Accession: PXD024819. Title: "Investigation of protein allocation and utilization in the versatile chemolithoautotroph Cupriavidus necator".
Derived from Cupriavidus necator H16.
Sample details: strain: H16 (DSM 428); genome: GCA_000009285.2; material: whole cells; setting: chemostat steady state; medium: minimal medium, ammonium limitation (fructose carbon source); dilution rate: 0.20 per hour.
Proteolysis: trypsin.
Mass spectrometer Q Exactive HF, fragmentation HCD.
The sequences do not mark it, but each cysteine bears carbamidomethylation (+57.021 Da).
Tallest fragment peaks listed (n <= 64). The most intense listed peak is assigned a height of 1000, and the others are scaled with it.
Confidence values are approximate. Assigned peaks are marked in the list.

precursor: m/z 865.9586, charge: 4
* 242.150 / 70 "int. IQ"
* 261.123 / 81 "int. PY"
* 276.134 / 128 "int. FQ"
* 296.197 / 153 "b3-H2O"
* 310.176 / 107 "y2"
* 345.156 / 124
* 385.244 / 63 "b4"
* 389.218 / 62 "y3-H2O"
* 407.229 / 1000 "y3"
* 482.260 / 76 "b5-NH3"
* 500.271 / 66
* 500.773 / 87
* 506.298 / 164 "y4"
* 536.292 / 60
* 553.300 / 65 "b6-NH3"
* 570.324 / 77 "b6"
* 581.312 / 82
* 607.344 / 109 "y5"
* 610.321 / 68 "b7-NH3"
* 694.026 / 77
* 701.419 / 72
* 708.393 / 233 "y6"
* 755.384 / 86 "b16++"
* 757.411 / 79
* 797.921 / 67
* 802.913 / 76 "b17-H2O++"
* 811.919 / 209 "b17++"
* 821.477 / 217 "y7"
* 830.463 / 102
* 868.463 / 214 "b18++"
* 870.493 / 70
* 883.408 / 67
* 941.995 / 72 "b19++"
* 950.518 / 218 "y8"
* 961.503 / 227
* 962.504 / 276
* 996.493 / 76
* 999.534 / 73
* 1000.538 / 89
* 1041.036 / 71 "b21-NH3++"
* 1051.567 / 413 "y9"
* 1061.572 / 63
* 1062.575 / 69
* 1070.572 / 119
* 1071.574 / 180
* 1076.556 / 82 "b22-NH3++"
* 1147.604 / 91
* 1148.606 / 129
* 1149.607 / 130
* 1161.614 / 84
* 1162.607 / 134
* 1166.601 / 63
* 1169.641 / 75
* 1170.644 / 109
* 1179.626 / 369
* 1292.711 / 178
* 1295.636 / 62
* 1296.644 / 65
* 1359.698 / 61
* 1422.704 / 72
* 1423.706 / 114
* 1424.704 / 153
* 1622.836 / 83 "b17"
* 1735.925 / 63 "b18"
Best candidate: LSLANAGIGSASHLCGLLFQSAIQTELTTVPYK 99%
Calculated monoisotopic mass: 3459.8072 Da
Precursor mass error: -0.5 ppm
Explained intensity: 51%
Backbone bonds with an ion: 14 of 32
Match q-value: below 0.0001
Source protein: Probable extra-cytoplasmic solute receptor (H16_A0198, Q0KF71)
Residues: 155-187
Taxon: Cupriavidus necator
Measured neutral mass: 3459.805 Da
Order not shown by the fragments: L1-A4, N5-A6, G7-G16, Q20-Q24, Y32-K33